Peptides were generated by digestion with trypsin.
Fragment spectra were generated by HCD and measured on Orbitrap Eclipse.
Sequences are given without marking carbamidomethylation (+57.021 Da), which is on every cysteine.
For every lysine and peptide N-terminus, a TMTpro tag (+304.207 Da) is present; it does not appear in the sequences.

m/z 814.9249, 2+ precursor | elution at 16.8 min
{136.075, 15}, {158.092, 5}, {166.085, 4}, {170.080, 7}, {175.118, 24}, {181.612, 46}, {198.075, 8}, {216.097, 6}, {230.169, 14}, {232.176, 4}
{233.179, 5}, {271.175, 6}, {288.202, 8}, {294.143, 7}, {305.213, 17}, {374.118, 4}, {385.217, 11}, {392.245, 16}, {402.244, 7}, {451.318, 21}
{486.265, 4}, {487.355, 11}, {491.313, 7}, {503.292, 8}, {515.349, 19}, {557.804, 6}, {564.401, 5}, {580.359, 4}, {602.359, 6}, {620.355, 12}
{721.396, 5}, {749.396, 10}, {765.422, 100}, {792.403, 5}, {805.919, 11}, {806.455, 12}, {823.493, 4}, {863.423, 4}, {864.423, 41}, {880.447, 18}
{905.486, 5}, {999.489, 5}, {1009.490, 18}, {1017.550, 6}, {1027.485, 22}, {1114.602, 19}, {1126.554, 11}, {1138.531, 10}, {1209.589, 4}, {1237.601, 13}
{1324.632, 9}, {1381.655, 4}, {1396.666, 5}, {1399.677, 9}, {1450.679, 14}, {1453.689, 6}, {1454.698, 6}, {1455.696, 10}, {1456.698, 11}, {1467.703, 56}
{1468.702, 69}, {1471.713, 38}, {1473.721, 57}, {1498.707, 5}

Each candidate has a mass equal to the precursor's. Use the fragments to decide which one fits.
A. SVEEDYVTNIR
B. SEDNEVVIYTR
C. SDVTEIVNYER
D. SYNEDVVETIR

Answer: A

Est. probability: 99%
Labelled peaks: y1 (175.118) | y2 (288.202) | y3 (402.244) | y4 (503.292) | y5 (602.359) | y6 (765.422) | y7 (880.447) | y8 (1009.490) | y9 (1138.531) | y10 (1237.601) | b1 (392.245) | b2 (491.313) | b3 (620.355) | b4 (749.396) | b5 (864.423) | b6 (1027.485) | b7 (1126.554) | y1-NH3 (158.092) | y2-NH3 (271.175) | y3-NH3 (385.217) | y4-NH3 (486.265) | y7-NH3 (863.423) | b8-H2O (1209.589) | a6 (999.489) | precursor-H2O(2+) (805.919) | int(TN) (216.097) | int(EED) (374.118) | Y immonium (136.075) | intact tag (305.213)